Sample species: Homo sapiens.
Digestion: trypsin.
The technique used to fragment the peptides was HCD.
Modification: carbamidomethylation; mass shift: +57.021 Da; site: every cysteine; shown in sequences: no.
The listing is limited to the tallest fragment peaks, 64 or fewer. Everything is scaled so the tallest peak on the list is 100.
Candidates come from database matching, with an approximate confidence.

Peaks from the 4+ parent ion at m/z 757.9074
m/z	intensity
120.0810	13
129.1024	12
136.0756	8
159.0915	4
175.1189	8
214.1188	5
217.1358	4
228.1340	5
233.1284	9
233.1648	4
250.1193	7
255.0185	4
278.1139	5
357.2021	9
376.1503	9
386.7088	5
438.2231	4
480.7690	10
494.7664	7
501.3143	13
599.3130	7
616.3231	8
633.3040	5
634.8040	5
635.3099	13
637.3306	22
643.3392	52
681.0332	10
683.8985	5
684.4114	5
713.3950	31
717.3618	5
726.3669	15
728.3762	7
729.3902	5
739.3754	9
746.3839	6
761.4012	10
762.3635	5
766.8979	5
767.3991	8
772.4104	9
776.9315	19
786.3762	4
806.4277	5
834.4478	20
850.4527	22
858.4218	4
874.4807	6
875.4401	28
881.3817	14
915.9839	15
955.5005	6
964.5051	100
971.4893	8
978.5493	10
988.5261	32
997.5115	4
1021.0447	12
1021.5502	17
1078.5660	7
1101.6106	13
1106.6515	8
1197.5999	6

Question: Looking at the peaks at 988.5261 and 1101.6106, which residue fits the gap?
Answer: The gap is 113.0845, which matches leucine or isoleucine (L/I), residue mass 113.0841.

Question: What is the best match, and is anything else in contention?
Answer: INKGWEFILPYDGEFIKKHPDVVQR 99%

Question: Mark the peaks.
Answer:
Imm-F 120.0810
Imm-Y 136.0756
Imm-W 159.0915
y_1 175.1189
b_2 228.1340
y_6(2+) 357.2021
int. PYD 376.1503
b_7(2+) 438.2231
y_8-18(2+) 480.7690
b_8(2+) 494.7664
y_4 501.3143
y_5-17 599.3130
y_16(3+) 643.3392
y_17(3+) 681.0332
y_11(2+) 683.8985
y_6 713.3950
b_6 728.3762
y_13(2+) 776.9315
y_14(2+) 834.4478
y_7 850.4527
b_7-17 858.4218
b_7 875.4401
y_15(2+) 915.9839
y_16-18(2+) 955.5005
y_16(2+) 964.5051
y_8 978.5493
b_8 988.5261
y_17(2+) 1021.0447
y_17(2+)+i 1021.5502
b_9 1101.6106
y_9 1106.6515

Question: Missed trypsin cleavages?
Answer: 3 in total, after K3, K17 and K18.

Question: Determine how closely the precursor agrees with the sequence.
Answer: Theoretical m/z 757.9065; mass error +1.1 ppm.